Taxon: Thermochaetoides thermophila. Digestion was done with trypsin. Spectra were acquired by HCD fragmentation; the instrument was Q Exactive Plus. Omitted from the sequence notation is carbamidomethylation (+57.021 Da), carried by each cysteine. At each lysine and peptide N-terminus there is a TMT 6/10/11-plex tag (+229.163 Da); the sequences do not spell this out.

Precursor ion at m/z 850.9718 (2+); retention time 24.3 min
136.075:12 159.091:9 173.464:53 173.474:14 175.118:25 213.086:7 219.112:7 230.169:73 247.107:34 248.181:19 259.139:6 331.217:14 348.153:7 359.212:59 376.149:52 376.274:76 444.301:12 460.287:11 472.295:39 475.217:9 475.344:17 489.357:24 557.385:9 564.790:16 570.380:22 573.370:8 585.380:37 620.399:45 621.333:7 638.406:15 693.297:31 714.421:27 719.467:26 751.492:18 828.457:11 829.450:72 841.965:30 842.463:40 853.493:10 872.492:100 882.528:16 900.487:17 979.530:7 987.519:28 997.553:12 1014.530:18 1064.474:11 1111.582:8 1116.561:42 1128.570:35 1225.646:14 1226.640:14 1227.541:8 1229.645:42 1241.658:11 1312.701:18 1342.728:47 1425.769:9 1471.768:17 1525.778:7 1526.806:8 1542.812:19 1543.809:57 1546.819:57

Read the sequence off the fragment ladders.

At charge 2+, a precursor m/z of 850.9718 gives a neutral mass of 1699.929 Da.

y series read C-terminus first; origin at water plus a proton (19.018):
y1 175.118: +156.100 = R
y ion 460.287: +285.169 = an unread stretch
y ion 573.370: +113.083 = L/I
y ion 872.492: +299.122 = an unread stretch
y ion 987.519: +115.027 = D
y ion 1116.561: +129.042 = E
y ion 1229.645: +113.084 = L/I
y ion 1342.728: +113.083 = L/I
From the last y ion to the whole peptide (MH+): 358.21 = E with the terminal +229.16

We read the b series from the N-terminus, starting from a proton (1.007):
b1 359.212: +358.205 = E with the terminal +229.16
b2 472.295: +113.083 = L/I
b3 585.380: +113.085 = L/I
b4 714.421: +129.041 = E
b5 829.450: +115.029 = D
b6 900.487: +71.037 = A
b7 1014.530: +114.043 = N
b8 1128.570: +114.040 = N
b9 1241.658: +113.088 = L/I
b10 1312.701: +71.043 = A
b11 1425.769: +113.068 = L/I
MH+ - H2O - last b ion: 257.16 = a gap that fits R + T (order open)

Given the precursor mass, the b ion at 1425.769 and the y ion at 175.118 break bonds that are 101.06 apart: T

Answer: the peptide is ELIEDANNIAITR, with calculated mass 1699.931 Da. The mass differences alone cannot distinguish L from I.

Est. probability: 99%
Interpreted peaks: 175.118 y1 | 230.169 tag ion | 259.139 y2-NH3 | 331.217 a1 | 359.212 b1 | 444.301 a2 | 460.287 y4 | 472.295 b2 | 557.385 a3 | 573.370 y5 | 585.380 b3 | 714.421 b4 | 829.450 b5 | 841.965 prec-H2O²⁺ | 842.463 prec-NH3²⁺ | 872.492 y8 | 900.487 b6 | 987.519 y9 | 1014.530 b7 | 1116.561 y10 | 1128.570 b8 | 1229.645 y11 | 1241.658 b9 | 1312.701 b10 | 1342.728 y12 | 1425.769 b11
Likely co-fragmented peptide: AGIVPEGWSAQYGNTVPSSCSR (3+, m/z 851.42): 570.380 b4 | 693.297 y6 | 853.493 b7 | 1064.474 y10 | 1227.541 y11